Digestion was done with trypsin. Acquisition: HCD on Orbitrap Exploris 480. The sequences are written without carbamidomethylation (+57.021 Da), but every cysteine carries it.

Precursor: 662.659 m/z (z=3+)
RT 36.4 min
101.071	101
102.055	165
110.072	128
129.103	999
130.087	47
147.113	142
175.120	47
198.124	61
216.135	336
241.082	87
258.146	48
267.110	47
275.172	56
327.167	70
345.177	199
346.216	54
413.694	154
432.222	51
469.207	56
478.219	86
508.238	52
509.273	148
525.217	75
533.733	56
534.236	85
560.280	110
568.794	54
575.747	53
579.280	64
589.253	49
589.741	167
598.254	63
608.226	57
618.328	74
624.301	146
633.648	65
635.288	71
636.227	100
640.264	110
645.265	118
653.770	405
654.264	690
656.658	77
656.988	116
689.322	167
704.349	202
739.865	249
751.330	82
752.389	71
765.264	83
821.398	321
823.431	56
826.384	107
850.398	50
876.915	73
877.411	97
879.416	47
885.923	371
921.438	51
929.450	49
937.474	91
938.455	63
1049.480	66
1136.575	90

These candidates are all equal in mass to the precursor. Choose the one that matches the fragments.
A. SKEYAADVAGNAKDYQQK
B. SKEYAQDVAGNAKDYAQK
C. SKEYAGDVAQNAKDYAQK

C. The b and y ion matches total 10 for A, 17 for B and 22 for C.

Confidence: near certain
Marked peaks:
* 101.07 = imm. Q
* 102.06 = imm. E
* 129.10 = y1-H2O
* 130.09 = y1-NH3
* 147.11 = y1
* 198.12 = b2-H2O
* 216.14 = b2
* 258.15 = y2-NH3
* 275.17 = y2
* 327.17 = b3-H2O
* 345.18 = b3
* 508.24 = b4
* 509.27 = y4
* 560.28 = y10-NH3^2
* 568.79 = y10^2
* 579.28 = b5
* 618.33 = y11^2
* 624.30 = y5
* 633.65 = y17^3
* 656.66 = precursor-H2O^3
* 656.99 = precursor-NH3^3
* 704.35 = y13^2
* 739.87 = y14^2
* 751.33 = b7
* 752.39 = y6
* 821.40 = y15^2
* 823.43 = y7
* 850.40 = b8
* 876.92 = y16-H2O^2
* 877.41 = y16-NH3^2
* 885.92 = y16^2
* 921.44 = b9
* 937.47 = y8
* 1049.48 = b10
* 1136.58 = y10